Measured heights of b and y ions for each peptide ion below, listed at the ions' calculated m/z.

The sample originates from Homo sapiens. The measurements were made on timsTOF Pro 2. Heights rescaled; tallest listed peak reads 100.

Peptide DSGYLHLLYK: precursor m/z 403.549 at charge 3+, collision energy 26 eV
310.176 52 <y(2)>
337.205 55 <y(5)(2+)>
423.260 57 <y(3)>
475.279 86 <y(7)(2+)>
536.344 100 <y(4)>
547.306 65 <y(9)(2+)>
673.403 50 <y(5)>
786.487 73 <y(6)>

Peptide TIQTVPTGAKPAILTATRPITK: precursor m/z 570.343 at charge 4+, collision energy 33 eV
444.245 51 <b(4)>
444.269 45 <y(8)(2+)>
458.297 50 <y(4)>
543.314 52 <b(5)>
614.398 44 <y(5)>
641.398 53 <y(12)(2+)>
696.417 40 <b(14)(2+)>
705.446 68 <y(13)(2+)>
715.446 38 <y(6)>
769.475 60 <y(15)(2+)>
786.483 62 <y(7)>
868.525 100 <y(17)(2+)>
887.531 27 <y(8)>
1000.615 47 <y(9)>
1113.699 13 <y(10)>
1281.789 31 <y(12)>
1409.884 29 <y(13)>

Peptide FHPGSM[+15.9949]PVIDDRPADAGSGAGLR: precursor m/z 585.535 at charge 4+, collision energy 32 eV
263.624 38 <b(5)(2+)>
285.135 17 <b(2)>
337.142 49 <b(6)(2+)>
345.224 20 <y(3)>
416.262 42 <y(4)>
439.209 30 <b(4)>
473.283 25 <y(5)>
486.249 38 <y(11)(2+)>
526.241 49 <b(5)>
560.315 7 <y(6)>
564.299 35 <y(12)(2+)>
617.337 23 <y(7)>
621.813 100 <y(13)(2+)>
673.276 72 <b(6)>
679.326 70 <y(14)(2+)>
684.822 32 <b(12)(2+)>
688.374 10 <y(8)>
735.868 100 <y(15)(2+)>
785.403 29 <y(16)(2+)>
803.401 26 <y(9)>
826.380 33 <b(15)(2+)>
833.929 67 <y(17)(2+)>
869.397 12 <b(8)>
874.438 27 <y(10)>
971.490 27 <y(11)>
979.473 18 <y(20)(2+)>

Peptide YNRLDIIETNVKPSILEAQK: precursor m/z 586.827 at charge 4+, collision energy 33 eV
346.208 31 <y(3)>
434.215 33 <b(3)>
443.256 31 <y(8)(2+)>
547.299 29 <b(4)>
588.335 62 <y(5)>
662.326 100 <b(5)>
664.383 38 <y(12)(2+)>
728.904 49 <y(13)(2+)>
730.399 40 <b(12)(2+)>
775.410 38 <b(6)>
785.446 25 <y(14)(2+)>
788.451 19 <y(7)>
885.504 37 <y(8)>
888.494 34 <b(7)>
1013.599 12 <y(9)>
1017.536 29 <b(8)>
1226.710 8 <y(11)>

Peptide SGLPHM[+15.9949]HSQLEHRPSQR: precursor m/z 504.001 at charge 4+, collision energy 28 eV
355.198 100 <b(4)>
487.262 68 <y(4)>
511.778 86 <y(8)(2+)>
619.323 93 <y(10)(2+)>
687.853 56 <y(11)(2+)>
761.371 81 <y(12)(2+)>

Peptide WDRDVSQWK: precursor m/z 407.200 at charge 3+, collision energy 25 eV
333.192 32 <y(2)>
459.743 100 <y(7)(2+)>
461.251 31 <y(3)>
517.257 42 <y(8)(2+)>
548.283 35 <y(4)>
573.242 28 <b(4)>
672.310 16 <b(5)>
887.401 21 <b(7)>